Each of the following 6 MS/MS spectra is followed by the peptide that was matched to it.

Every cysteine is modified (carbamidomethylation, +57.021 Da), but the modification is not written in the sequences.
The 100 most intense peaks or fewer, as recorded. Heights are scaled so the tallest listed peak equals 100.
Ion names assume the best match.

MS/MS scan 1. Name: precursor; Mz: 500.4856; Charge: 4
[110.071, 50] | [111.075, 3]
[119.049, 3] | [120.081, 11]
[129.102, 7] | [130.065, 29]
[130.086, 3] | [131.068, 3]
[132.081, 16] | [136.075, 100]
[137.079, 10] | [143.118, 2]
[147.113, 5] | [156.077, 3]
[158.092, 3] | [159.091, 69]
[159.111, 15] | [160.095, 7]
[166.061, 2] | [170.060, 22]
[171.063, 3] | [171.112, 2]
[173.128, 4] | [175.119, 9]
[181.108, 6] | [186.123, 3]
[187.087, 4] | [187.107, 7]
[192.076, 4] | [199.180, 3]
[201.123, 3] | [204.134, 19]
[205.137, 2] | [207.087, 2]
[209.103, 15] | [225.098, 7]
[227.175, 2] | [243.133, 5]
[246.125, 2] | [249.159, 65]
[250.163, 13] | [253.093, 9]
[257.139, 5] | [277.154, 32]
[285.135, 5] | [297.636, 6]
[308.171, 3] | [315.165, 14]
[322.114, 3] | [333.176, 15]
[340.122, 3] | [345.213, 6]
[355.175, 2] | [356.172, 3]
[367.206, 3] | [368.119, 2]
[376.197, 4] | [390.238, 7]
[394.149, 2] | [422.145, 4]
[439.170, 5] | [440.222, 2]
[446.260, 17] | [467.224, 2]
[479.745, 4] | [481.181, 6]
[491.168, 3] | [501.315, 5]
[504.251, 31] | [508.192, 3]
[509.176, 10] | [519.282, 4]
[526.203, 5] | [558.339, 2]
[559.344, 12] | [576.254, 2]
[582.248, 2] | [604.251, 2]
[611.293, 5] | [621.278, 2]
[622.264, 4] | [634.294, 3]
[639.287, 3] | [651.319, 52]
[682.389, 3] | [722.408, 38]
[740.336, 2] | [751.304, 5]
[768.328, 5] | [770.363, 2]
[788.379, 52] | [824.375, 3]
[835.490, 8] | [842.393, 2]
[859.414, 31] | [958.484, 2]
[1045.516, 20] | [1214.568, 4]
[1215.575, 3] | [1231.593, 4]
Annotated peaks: [(175.12, "y1 +R"), (504.25, "y5"), (651.32, "y6 +F"), (788.38, "y7 +H"), (859.41, "y8 +A"), (958.48, "y9 +V"), (479.75, "y9^2"), (1045.52, "y10 +S"), (1231.59, "y11 +W"), (439.17, "b3 +WDH"), (526.20, "b4 +S"), (639.29, "b5 +L"), (768.33, "b6 +E"), (158.09, "y1-NH3"), (634.29, "y6-NH3"), (770.36, "y7-H2O"), (842.39, "y8-NH3"), (1214.57, "y11-NH3"), (508.19, "b4-H2O"), (621.28, "b5-H2O"), (611.29, "a5"), (740.34, "a6"), (308.17, "internal-VAH"), (322.11, "internal-DHS-H2O"), (340.12, "internal-DHS"), (356.17, "internal-AHF"), (467.22, "internal-HSLE"), (110.07, "imm. H"), (120.08, "imm. F"), (159.09, "imm. W"), (111.08, "imm. H M+1"), (160.10, "imm. W M+1"), (1215.58, "y11-NH3 M+1")]
Top hit: WDHSLEWSVAHFGNASR - very strong, 99%
Formula: C90H123N27O26 | Precursor error: +0.0 ppm | Residues the ladder does not order: W1-H3, G13-S16

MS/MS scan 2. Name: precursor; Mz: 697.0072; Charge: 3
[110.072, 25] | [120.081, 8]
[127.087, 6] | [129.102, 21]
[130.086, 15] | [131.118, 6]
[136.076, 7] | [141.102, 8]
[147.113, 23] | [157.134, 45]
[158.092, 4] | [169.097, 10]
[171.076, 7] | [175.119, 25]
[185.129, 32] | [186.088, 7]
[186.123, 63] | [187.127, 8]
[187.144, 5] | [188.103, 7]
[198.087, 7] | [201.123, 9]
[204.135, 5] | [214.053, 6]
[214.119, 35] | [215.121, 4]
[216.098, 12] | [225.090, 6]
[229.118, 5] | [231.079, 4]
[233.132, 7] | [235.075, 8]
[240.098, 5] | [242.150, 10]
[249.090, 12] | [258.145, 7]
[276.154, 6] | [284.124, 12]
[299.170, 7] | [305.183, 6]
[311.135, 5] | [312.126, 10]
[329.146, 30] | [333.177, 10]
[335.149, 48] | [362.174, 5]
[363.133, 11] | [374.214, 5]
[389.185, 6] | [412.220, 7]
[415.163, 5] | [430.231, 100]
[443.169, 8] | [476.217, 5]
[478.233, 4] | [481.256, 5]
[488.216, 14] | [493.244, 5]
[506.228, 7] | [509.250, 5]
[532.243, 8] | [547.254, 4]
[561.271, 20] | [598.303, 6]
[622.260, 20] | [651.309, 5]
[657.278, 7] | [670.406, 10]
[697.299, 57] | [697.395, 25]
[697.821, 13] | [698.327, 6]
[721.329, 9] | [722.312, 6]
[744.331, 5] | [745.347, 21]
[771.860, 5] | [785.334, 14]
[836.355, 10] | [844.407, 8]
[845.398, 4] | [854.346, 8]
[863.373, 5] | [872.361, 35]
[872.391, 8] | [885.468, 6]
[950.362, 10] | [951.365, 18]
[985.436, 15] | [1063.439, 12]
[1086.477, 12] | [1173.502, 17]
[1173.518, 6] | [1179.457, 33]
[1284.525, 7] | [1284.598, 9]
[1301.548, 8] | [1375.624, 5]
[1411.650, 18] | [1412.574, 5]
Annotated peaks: [(147.11, "y1 +K"), (276.15, "y2 +E"), (333.18, "y3 +G"), (430.23, "y4 +P"), (561.27, "y5 +M"), (872.39, "y8 +SSH"), (493.24, "y9^2 +I"), (651.31, "y12^2 +QST"), (845.40, "y15^2 +M[+15.9949]LQ"), (185.13, "b2 +LA"), (299.17, "b3 +N"), (547.25, "b5 +TM[+15.9949]"), (129.10, "y1-H2O"), (130.09, "y1-NH3"), (258.15, "y2-H2O"), (412.22, "y4-H2O"), (1284.60, "y12-NH3"), (1411.65, "y13-H2O"), (157.13, "a2"), (284.12, "internal-PGE"), (362.17, "internal-TM[+15.9949]L"), (363.13, "internal-NTM[+15.9949]"), (389.19, "internal-M[+15.9949]LQ"), (415.16, "internal-MPGE"), (443.17, "internal-SSHM"), (476.22, "internal-NTM[+15.9949]L"), (110.07, "imm. H")]
Top hit: LANTM[+15.9949]LQQSTISSHMPGEK - very strong, 99%
Formula: C86H145N25O31S2 | Precursor error: +0.9 ppm | Residues the ladder does not order: L1-A2, L6-Q7, Q8-T10, S12-H14

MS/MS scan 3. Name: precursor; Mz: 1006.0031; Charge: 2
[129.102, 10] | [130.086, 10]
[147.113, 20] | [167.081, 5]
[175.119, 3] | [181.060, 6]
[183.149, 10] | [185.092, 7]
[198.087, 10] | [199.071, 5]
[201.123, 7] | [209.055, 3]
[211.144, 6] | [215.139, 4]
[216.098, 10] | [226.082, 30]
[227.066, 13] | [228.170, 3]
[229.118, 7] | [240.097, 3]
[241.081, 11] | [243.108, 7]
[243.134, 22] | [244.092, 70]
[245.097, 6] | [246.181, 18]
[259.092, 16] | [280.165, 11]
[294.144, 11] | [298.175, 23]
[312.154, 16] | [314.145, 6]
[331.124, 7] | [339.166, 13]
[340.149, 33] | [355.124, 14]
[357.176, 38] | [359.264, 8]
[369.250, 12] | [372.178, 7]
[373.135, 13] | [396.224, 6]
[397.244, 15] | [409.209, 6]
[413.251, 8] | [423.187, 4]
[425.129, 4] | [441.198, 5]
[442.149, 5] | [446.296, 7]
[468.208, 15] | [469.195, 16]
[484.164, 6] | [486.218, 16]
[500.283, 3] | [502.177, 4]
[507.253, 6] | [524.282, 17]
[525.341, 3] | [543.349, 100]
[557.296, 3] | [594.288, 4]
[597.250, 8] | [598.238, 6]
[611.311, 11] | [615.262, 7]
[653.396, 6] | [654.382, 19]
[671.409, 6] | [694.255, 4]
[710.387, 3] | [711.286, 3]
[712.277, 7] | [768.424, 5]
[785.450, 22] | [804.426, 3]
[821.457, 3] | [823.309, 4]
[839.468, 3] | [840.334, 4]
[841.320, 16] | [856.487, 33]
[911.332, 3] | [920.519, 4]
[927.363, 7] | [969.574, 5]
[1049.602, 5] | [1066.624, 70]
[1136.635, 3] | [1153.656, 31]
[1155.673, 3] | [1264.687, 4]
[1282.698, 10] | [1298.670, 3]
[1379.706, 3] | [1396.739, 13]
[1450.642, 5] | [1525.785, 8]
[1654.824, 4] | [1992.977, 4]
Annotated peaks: [(147.11, "y1 +K"), (246.18, "y2 +V"), (359.26, "y3 +L"), (446.30, "y4 +S"), (543.35, "y5 +P"), (671.41, "y6 +Q"), (785.45, "y7 +N"), (856.49, "y8 +A"), (969.57, "y9 +I"), (1066.62, "y10 +P"), (1153.66, "y11 +S"), (1282.70, "y12 +E"), (1396.74, "y13 +N"), (1525.79, "y14 +E"), (1654.82, "y15 +E"), (244.09, "b2 +QD"), (357.18, "b3 +L"), (486.22, "b4 +E"), (615.26, "b5 +E"), (129.10, "y1-H2O"), (130.09, "y1-NH3"), (228.17, "y2-H2O"), (525.34, "y5-H2O"), (653.40, "y6-H2O"), (654.38, "y6-NH3"), (768.42, "y7-NH3"), (839.47, "y8-NH3"), (1049.60, "y10-NH3"), (1136.64, "y11-NH3"), (1264.69, "y12-H2O"), (1379.71, "y13-NH3"), (226.08, "b2-H2O"), (227.07, "b2-NH3"), (339.17, "b3-H2O"), (340.15, "b3-NH3"), (468.21, "b4-H2O"), (469.20, "b4-NH3"), (597.25, "b5-H2O"), (598.24, "b5-NH3"), (711.29, "b6-H2O"), (712.28, "b6-NH3"), (840.33, "b7-H2O"), (841.32, "b7-NH3"), (927.36, "b8-H2O"), (1450.64, "b13-H2O"), (216.10, "a2"), (167.08, "internal-SP-H2O"), (183.15, "internal-PI-CO"), (185.09, "internal-SP"), (201.12, "internal-SL"), (211.14, "internal-PI"), (215.14, "internal-LE-CO"), (229.12, "internal-DL"), (241.08, "internal-EE-H2O"), (243.11, "internal-NQ"), (243.13, "internal-LE"), (259.09, "internal-EE"), (280.17, "internal-SPI-H2O"), (298.18, "internal-SPI"), (314.15, "internal-ANQ"), (331.12, "internal-NES"), (355.12, "internal-EEN-H2O"), (372.18, "internal-LEE"), (373.14, "internal-EEN"), (396.22, "internal-PIAN"), (397.24, "internal-PSLV"), (502.18, "internal-EENE"), (524.28, "internal-PIANQ"), (245.10, "b2 M+1")]
Top hit: QDLEENESPIANQPSLVK - very strong, 99%
Formula: C85H139N23O33 | Precursor error: +0.5 ppm | Residues the ladder does not order: Q1-D2

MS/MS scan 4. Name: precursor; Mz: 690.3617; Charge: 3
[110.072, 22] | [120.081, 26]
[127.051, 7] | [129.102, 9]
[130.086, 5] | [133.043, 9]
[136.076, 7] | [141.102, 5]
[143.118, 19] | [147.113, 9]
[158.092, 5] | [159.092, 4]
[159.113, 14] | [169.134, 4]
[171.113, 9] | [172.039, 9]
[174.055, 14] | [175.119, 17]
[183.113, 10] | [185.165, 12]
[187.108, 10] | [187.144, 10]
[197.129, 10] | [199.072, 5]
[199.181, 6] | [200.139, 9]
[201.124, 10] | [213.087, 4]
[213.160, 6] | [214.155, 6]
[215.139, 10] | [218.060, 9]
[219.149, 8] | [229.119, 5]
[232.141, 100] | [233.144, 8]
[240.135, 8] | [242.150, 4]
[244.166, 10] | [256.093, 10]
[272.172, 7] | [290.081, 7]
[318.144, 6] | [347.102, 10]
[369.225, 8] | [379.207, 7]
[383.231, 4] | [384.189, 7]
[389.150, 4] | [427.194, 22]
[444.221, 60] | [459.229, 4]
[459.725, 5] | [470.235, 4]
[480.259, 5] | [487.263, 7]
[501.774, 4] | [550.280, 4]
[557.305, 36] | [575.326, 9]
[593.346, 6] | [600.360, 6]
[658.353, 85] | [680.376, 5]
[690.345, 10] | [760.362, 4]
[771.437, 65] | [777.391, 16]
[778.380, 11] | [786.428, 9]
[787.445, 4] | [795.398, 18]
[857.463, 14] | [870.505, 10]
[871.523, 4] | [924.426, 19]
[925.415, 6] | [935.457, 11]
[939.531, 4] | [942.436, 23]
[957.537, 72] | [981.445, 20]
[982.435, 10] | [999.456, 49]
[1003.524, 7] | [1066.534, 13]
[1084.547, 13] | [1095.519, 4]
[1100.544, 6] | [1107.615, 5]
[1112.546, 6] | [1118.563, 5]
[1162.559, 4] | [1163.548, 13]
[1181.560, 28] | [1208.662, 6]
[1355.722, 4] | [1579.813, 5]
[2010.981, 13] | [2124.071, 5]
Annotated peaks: [(175.12, "y1 +R"), (232.14, "y2 +G"), (444.22, "y4 +PD"), (557.31, "y5 +L"), (658.35, "y6 +T"), (771.44, "y7 +L"), (870.51, "y8 +V"), (957.54, "y9 +S"), (242.15, "b2 +QI"), (379.21, "b3 +H"), (480.26, "b4 +T"), (593.35, "b5 +L"), (680.38, "b6 +S"), (795.40, "b7 +D"), (942.44, "b8 +M[+15.9949]"), (999.46, "b9 +G"), (1112.55, "b10 +I"), (158.09, "y1-NH3"), (427.19, "y4-NH3"), (939.53, "y9-H2O"), (575.33, "b5-H2O"), (777.39, "b7-H2O"), (778.38, "b7-NH3"), (924.43, "b8-H2O"), (925.42, "b8-NH3"), (935.46, "b9-CH4SO"), (981.45, "b9-H2O"), (982.44, "b9-NH3"), (1095.52, "b10-NH3"), (1181.56, "b11-H2O"), (214.16, "a2"), (1084.55, "a10"), (143.12, "internal-GI-CO"), (159.11, "internal-SV-CO"), (171.11, "internal-GI"), (183.11, "internal-LS-H2O"), (185.17, "internal-VL-CO"), (187.11, "internal-SV"), (187.14, "internal-TL-CO"), (197.13, "internal-TL-H2O"), (201.12, "internal-LS"), (213.09, "internal-PD"), (213.16, "internal-VL"), (215.14, "internal-TL"), (110.07, "imm. H"), (233.14, "y2 M+1")]
Top hit: QIHTLSDM[+15.9949]GISVLTLPDGR - very strong, 99%
Formula: C88H149N25O30S | Precursor error: +0.5 ppm | Residues the ladder does not order: Q1-I2, P16-D17

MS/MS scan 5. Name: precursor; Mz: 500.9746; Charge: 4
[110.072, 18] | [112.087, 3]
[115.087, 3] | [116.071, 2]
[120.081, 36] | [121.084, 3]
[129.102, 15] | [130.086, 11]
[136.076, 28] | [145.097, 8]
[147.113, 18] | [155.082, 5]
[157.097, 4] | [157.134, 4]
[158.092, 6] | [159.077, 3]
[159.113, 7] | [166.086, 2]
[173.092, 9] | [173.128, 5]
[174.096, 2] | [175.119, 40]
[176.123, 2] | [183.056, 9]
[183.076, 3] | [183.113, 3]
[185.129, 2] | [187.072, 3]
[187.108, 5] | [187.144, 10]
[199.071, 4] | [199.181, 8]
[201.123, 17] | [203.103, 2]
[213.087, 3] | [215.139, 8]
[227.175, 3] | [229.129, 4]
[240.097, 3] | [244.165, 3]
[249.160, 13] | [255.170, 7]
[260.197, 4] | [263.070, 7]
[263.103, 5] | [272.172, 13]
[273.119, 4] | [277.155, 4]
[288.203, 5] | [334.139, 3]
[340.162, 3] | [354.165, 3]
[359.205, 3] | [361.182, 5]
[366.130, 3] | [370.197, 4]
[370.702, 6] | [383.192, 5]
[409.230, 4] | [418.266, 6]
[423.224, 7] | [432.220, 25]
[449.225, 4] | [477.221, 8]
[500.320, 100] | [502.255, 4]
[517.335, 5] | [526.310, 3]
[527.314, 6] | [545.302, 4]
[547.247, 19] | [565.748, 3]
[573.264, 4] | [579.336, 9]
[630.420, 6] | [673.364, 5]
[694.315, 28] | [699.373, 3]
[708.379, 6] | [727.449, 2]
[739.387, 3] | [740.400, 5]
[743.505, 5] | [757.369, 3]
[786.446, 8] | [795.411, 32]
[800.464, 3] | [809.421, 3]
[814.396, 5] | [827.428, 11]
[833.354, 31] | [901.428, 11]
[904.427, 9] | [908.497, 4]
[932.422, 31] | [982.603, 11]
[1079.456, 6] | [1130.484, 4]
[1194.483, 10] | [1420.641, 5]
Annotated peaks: [(175.12, "y1 +R"), (361.18, "y3 +AD"), (432.22, "y4 +A"), (547.25, "y5 +D"), (694.32, "y6 +F"), (203.10, "b2 +TT"), (340.16, "b3 +H"), (477.22, "b4 +H"), (833.35, "b8"), (932.42, "b9 +V"), (1079.46, "b10 +M[+15.9949]"), (1194.48, "b11 +D"), (158.09, "y1-NH3"), (273.12, "y2-NH3"), (1130.48, "b11-CH4SO"), (449.23, "a4"), (904.43, "a9"), (334.14, "internal-FDA"), (110.07, "imm. H"), (112.09, "imm. R-NH3"), (120.08, "imm. F"), (121.08, "imm. F M+1"), (176.12, "y1 M+1")]
Top hit: TTHHPSGDVM[+15.9949]DIFDAADR - very strong, 99%
Formula: C83H125N25O31S | Precursor error: -0.1 ppm | Residues the ladder does not order: P5-D8, A16-D17

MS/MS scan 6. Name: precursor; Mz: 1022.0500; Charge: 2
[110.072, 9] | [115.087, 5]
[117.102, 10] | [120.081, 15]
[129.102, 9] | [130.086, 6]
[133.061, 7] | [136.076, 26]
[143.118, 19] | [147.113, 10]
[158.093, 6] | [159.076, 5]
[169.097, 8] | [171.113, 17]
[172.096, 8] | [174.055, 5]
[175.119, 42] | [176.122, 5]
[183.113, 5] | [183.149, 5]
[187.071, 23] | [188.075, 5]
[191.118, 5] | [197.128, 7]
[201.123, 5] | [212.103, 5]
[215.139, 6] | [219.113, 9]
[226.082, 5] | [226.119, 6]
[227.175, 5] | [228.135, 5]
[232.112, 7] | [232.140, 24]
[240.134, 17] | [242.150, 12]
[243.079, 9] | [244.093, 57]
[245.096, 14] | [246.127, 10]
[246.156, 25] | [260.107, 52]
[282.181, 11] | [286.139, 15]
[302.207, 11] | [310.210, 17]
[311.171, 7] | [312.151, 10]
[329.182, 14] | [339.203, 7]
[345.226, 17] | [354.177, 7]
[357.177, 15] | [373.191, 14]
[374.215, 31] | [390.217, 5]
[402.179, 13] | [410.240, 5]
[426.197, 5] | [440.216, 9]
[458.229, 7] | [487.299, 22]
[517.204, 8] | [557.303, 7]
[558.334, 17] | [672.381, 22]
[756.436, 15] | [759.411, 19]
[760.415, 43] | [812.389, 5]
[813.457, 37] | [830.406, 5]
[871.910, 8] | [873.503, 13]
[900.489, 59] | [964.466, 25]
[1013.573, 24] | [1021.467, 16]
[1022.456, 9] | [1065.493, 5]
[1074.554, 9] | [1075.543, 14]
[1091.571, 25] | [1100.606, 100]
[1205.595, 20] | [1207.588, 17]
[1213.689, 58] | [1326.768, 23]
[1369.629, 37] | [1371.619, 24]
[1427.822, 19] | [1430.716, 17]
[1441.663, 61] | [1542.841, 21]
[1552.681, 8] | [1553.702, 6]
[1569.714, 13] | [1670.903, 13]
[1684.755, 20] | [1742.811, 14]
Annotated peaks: [(175.12, "y1 +R"), (232.14, "y2 +G"), (345.23, "y3 +I"), (756.44, "y7"), (813.46, "y8 +G"), (900.49, "y9 +S"), (1013.57, "y10 +L"), (1100.61, "y11 +S"), (1213.69, "y12 +I"), (1326.77, "y13 +L"), (1427.82, "y14 +T"), (1542.84, "y15 +D"), (1670.90, "y16 +Q"), (260.11, "b2 +VC"), (373.19, "b3 +I"), (830.41, "b7"), (158.09, "y1-NH3"), (812.39, "b7-H2O"), (232.11, "a2"), (357.18, "internal-IQD"), (402.18, "internal-CIQ"), (517.20, "internal-CIQD"), (176.12, "y1 M+1")]
Top hit: VCIQDTLISLSGPNSIIGR - very strong, 99%
Formula: C87H151N25O29S | Precursor error: +1.2 ppm | Residues the ladder does not order: V1-C2, P13-I16

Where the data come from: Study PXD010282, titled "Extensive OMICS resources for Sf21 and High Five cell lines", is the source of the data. Species in the dataset: Spodoptera frugiperda and Trichoplusia ni. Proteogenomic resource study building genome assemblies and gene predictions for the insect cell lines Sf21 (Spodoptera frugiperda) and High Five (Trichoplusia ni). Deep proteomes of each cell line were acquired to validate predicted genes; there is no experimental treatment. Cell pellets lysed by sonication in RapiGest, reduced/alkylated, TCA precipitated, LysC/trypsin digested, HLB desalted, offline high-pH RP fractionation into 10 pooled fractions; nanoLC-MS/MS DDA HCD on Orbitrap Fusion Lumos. Cleaved with trypsin. Peaks come from MaxQuant's processed lists, in which most multiply charged fragments are given as 1+.